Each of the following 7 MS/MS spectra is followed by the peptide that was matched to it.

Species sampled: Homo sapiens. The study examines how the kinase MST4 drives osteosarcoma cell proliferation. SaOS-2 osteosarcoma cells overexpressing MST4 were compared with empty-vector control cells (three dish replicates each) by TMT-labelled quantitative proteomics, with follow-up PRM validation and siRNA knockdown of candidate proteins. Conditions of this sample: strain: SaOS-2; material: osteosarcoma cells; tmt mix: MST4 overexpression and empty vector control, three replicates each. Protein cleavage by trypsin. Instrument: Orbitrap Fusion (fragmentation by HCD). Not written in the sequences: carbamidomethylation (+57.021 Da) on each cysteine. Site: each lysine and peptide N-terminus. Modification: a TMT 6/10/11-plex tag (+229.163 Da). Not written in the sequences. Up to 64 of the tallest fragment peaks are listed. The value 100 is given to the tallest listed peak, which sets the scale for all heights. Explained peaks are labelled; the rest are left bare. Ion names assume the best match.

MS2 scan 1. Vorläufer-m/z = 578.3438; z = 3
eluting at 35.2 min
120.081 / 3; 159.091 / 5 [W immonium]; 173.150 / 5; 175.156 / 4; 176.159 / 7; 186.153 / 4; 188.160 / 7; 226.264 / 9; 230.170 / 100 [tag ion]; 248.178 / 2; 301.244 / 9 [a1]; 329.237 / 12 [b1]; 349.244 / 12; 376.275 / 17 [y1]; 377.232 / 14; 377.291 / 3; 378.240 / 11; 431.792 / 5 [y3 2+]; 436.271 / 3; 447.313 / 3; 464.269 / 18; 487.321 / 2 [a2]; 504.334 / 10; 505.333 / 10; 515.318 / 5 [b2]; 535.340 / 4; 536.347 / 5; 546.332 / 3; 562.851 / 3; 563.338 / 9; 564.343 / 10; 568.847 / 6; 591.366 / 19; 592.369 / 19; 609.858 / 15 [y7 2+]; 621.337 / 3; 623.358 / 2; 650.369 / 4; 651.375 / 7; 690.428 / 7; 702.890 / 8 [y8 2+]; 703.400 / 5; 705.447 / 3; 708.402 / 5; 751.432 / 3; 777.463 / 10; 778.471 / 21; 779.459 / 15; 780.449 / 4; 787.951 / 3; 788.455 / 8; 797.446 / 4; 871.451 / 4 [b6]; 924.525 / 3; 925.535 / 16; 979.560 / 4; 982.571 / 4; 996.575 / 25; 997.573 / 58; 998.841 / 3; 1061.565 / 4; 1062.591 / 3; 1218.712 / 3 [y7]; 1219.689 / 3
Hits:
1) VWPSGDKEK - 90%
PTMs: only the fixed ones
Calculated monoisotopic mass: 1732.0128 Da
Matched intensity: 30%
Protein match: Fanconi anemia group D2 protein (FANCD2, Q9BXW9)
Location: 1166-1174

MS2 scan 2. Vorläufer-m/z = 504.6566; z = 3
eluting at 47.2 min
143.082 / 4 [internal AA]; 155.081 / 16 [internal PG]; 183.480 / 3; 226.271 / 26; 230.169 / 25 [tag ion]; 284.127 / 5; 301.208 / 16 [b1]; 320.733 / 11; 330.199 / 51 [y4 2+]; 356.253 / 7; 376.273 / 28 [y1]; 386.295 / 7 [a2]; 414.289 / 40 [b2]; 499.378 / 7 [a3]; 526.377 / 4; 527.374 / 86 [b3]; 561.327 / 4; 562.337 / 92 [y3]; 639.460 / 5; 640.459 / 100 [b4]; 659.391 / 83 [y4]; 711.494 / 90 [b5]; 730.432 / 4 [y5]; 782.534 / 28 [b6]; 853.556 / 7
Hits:
1) AIILAAAPGEK - 99%
PTMs: only the fixed ones
Calculated monoisotopic mass: 1510.9489 Da
Matched intensity: 90%
Protein match: DNA (cytosine-5)-methyltransferase 1 (DNMT1, P26358)
Location: 1313-1323

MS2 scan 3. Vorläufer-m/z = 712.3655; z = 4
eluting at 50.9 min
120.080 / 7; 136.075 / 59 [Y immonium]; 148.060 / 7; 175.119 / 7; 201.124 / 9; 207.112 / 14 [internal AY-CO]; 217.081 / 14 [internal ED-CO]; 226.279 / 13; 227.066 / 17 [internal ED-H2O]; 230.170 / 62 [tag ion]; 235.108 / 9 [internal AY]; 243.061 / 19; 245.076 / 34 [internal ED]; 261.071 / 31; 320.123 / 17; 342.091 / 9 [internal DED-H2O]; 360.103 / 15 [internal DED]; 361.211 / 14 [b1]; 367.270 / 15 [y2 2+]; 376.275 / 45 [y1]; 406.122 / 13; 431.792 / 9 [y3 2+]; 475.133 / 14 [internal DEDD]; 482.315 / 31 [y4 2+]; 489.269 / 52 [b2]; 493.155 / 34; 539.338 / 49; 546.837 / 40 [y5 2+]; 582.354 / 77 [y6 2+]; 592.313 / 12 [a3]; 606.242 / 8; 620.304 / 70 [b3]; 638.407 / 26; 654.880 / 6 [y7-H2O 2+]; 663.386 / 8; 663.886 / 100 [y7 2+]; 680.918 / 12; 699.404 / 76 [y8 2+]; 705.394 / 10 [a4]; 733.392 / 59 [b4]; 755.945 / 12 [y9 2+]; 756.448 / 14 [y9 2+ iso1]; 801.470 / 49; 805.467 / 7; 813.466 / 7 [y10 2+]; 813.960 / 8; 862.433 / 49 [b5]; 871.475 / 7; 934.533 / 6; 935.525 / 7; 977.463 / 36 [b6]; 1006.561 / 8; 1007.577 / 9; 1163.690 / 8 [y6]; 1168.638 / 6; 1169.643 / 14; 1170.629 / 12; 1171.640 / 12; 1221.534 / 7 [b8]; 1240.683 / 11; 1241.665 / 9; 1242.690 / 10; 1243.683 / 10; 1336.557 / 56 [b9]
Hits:
1) MQMLEDEDDLAYAETEKK - 99%
PTMs: only the fixed ones
Calculated monoisotopic mass: 2845.4334 Da
Matched intensity: 70%
Protein match: Cytoplasmic dynein 1 heavy chain 1 (DYNC1H1, Q14204)
Location: 4346-4363

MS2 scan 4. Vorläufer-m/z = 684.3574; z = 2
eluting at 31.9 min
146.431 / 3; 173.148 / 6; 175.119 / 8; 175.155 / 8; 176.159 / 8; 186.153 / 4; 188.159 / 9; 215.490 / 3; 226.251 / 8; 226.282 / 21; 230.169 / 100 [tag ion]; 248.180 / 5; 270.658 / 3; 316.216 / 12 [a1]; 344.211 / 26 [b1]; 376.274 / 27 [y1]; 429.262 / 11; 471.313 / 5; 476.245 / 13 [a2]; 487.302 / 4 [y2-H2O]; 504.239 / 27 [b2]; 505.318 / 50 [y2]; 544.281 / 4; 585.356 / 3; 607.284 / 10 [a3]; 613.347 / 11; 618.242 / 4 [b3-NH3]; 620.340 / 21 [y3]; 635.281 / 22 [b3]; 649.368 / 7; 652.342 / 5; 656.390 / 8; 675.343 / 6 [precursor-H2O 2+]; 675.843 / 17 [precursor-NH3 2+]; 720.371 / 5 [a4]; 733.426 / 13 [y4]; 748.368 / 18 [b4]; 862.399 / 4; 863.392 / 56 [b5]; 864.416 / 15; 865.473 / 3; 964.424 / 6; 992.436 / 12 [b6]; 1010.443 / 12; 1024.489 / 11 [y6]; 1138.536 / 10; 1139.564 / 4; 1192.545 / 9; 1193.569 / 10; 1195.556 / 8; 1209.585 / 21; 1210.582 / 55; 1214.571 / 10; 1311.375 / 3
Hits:
1) NCMLDEK - 99%
PTMs: only the fixed ones
Calculated monoisotopic mass: 1366.6991 Da
Matched intensity: 59%
Protein match: Hepatocyte growth factor receptor (MET, P08581)
Location: 1209-1215

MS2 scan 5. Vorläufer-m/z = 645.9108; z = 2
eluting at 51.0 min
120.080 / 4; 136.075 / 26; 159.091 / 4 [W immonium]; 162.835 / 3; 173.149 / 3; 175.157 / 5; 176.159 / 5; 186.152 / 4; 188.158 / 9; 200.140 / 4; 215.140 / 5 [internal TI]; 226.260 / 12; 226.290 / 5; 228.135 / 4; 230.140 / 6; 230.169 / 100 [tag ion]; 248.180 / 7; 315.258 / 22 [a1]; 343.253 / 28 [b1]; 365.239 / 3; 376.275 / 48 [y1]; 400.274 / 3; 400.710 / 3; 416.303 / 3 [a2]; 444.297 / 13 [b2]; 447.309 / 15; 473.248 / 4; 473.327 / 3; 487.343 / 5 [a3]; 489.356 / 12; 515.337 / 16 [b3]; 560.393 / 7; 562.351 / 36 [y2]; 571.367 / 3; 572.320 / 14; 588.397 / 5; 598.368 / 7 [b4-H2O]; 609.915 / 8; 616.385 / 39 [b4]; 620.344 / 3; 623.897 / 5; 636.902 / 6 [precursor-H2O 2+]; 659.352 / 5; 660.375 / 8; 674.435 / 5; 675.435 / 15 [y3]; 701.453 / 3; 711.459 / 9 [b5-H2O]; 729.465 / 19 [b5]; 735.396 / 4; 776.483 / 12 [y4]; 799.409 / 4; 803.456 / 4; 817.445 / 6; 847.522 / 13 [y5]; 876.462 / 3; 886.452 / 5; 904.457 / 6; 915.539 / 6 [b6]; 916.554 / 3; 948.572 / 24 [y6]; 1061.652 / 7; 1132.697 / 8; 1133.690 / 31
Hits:
1) LTATIWK - 99%
PTMs: only the fixed ones
Calculated monoisotopic mass: 1289.8113 Da
Matched intensity: 60%
Protein match: NF-kappa-B-repressing factor (NKRF, O15226)
Location: 177-183

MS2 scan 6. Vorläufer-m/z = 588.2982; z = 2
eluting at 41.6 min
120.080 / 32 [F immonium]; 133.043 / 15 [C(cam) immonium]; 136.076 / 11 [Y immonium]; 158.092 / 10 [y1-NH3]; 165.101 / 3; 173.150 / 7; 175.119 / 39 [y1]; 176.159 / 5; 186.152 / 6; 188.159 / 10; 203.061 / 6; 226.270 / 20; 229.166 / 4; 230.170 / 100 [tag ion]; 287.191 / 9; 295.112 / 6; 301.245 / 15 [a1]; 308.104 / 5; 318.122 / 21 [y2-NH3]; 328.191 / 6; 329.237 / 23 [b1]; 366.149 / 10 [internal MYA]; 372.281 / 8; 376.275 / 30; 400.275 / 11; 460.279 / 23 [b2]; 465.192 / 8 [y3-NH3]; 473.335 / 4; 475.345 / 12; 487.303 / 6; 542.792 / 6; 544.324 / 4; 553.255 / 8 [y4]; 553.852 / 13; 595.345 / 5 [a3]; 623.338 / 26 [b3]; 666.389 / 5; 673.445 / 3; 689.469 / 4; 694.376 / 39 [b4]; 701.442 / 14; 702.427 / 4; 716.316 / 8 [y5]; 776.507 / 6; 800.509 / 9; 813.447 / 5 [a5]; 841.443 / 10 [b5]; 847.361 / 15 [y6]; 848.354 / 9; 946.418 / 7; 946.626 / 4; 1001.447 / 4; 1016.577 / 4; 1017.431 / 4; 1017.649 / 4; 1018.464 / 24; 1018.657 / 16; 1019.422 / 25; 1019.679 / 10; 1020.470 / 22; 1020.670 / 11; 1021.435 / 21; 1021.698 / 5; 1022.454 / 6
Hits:
1) VMYAFCR - 99%
PTMs: only the fixed ones
Calculated monoisotopic mass: 1174.5830 Da
Matched intensity: 51%
Protein match: Drebrin-like protein (DBNL, Q9UJU6)
Location: 62-68

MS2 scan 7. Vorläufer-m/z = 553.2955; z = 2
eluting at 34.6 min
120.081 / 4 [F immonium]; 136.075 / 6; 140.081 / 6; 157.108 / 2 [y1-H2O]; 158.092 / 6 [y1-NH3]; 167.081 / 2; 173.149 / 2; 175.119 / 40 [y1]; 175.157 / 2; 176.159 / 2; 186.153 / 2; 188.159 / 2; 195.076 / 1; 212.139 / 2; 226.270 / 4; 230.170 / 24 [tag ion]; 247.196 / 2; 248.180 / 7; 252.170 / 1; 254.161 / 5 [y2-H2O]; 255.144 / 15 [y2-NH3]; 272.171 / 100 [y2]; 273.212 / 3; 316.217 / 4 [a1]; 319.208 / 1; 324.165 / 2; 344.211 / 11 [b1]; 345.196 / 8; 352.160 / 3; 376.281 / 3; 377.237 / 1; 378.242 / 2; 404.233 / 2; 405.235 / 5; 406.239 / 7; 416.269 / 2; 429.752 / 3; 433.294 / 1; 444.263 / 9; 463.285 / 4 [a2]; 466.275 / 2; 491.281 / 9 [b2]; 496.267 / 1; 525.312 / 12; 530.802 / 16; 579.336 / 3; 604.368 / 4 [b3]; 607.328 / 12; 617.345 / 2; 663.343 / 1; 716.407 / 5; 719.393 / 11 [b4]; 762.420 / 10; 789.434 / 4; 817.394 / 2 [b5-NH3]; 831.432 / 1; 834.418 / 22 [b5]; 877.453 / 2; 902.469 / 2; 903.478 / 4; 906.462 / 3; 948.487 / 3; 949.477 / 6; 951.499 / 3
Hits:
1) NFLDDPR - 95%
PTMs: only the fixed ones
Calculated monoisotopic mass: 1104.5767 Da
Matched intensity: 58%
Protein match: Coiled-coil domain-containing protein 9 (CCDC9, Q9Y3X0)
Location: 193-199